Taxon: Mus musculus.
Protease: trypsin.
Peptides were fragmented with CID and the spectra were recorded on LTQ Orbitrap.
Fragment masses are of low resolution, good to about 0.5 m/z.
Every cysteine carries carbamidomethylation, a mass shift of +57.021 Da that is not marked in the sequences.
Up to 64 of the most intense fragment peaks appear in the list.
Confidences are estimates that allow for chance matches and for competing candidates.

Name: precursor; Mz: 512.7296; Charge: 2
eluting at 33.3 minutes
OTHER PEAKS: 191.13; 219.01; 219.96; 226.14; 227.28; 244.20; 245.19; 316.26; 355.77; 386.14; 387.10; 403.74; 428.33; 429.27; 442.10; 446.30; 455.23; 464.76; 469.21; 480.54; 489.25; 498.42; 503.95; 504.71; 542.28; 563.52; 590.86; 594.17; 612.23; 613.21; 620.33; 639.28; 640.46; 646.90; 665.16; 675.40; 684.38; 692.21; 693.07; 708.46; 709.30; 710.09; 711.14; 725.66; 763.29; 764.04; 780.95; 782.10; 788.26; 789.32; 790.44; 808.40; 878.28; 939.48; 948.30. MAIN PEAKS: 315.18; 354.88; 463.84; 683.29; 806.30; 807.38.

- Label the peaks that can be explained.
  y2 244.20
y3 315.18
y6 639.28
y7 806.30
y7^2+ 403.74
y8^2+ 469.21
b2 219.01
b3 386.14
b6 710.09
y2-H2O 226.14
y7-H3PO4 708.46
y7-H2O 788.26
y7-H3PO4^2+ 354.88
b6-H3PO4 612.23
b6-H2O 692.21
b6-NH3 693.07
b7-H3PO4 683.29
b7-H2O 763.29
a2 191.13
precursor-H3PO4^2+ 463.84
precursor-H2O^2+ 503.95
b3 isotope 387.10
b6-H3PO4 isotope 613.21
y6 isotope 640.46
b7-H3PO4 isotope 684.38
y7-H3PO4 isotope 709.30
b6 isotope 711.14
y7 isotope 807.38

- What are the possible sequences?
  SMS[+79.9663]PNLAPK
Estimated confidence: high, 99%

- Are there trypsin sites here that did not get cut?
  No.